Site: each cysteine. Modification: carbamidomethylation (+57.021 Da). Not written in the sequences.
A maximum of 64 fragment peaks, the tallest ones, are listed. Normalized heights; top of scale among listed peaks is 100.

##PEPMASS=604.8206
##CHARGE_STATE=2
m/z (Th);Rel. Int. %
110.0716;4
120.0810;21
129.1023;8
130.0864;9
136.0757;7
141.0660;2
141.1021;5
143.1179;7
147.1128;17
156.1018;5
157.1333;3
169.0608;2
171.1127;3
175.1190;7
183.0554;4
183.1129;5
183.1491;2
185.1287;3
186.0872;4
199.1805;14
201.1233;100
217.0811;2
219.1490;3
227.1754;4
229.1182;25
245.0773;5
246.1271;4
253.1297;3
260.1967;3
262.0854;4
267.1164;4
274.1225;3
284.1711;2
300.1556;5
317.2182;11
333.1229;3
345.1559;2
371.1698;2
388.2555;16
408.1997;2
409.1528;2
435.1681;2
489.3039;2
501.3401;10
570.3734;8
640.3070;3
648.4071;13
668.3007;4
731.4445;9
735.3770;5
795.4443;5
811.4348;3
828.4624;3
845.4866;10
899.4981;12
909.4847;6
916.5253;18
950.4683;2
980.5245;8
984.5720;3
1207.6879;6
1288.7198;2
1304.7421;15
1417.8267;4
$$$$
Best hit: DIANM[+15.9949]FLAGIK
How sure: 99%
Modifications: oxidation on M5; Error: -0.4 ppm; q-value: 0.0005; Order not shown by the fragments: D1-I2
Ions assigned:
147.1128  y1
260.1967  y2
317.2182  y3
388.2555  y4
501.3401  y5
648.4071  y6
795.4443  y7
909.4847  y8
980.5245  y9
229.1182  b2
300.1556  b3
129.1023  y1-H2O
130.0864  y1-NH3
731.4445  y7-CH4SO
845.4866  y8-CH4SO
916.5253  y9-CH4SO
201.1233  a2
143.1179  int GI-CO
157.1333  int IA-CO
171.1127  int GI
185.1287  int IA
186.0872  int AN
262.0854  int NM[+15.9949]
333.1229  int ANM[+15.9949]
409.1528  int NM[+15.9949]F
120.0810  F immonium

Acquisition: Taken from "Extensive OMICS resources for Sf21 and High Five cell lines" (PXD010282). Species listed for the study: Spodoptera frugiperda and Trichoplusia ni. Experimental condition: strain: Sf21; material: cells; extract: tryptic peptides, high pH reversed-phase prefractionated; method: MaxQuant Andromeda peak list, HCD FTMS. Cleaved with trypsin. Charge deconvolution was applied to those fragments whose charge was readable.